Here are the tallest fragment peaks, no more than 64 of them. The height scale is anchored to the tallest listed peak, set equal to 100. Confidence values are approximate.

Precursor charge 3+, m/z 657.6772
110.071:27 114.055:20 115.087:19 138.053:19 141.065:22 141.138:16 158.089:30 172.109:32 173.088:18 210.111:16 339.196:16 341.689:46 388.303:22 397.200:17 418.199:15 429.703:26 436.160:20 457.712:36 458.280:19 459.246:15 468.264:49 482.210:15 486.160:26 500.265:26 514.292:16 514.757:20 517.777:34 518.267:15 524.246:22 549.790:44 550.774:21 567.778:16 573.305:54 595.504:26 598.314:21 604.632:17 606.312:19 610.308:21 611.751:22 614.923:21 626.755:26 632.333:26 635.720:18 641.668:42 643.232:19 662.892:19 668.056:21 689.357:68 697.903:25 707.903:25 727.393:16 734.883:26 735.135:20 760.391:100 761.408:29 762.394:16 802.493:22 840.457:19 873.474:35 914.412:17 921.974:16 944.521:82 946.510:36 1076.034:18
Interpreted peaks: {"110.071": "imm. H", "158.089": "y1-NH3", "418.199": "y4", "457.712": "b6^2", "458.280": "b2", "573.305": "b3", "606.312": "b9^2", "632.333": "y6", "689.357": "y7", "760.391": "y8", "873.474": "y9", "914.412": "b6", "944.521": "y10"}
Suggested sequence: [TMT6plex]-IDDHM[Oxidation]GIAIAGLTADGR [0.98]
Elemental formula: C80[13C]4H140N23[15N]O28S
Calculated mass: 1970.0094 Da
Mass error: +0.2 ppm
Backbone bonds with an ion: 9 of 16
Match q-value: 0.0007
Protein match: Proteasome subunit alpha type (HaLaN_08589, A0A699YTA5)
Precursor neutral mass: 1970.010 Da
Order taken from the database: I1-D2, H4-G6, L12-T13, A14-R17

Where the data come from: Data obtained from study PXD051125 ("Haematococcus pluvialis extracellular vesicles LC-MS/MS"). Conditions of this sample: organism: Haematococcus pluvialis; material: extracellular vesicles from culture medium; treatment: high light (350 µmol/m2/s) and sodium acetate (45 mM) stress; extract: exosome protein extraction kit, tryptic peptides; method: TMT labelling, HPLC fractionation, LC-MS/MS. The protease used was trypsin.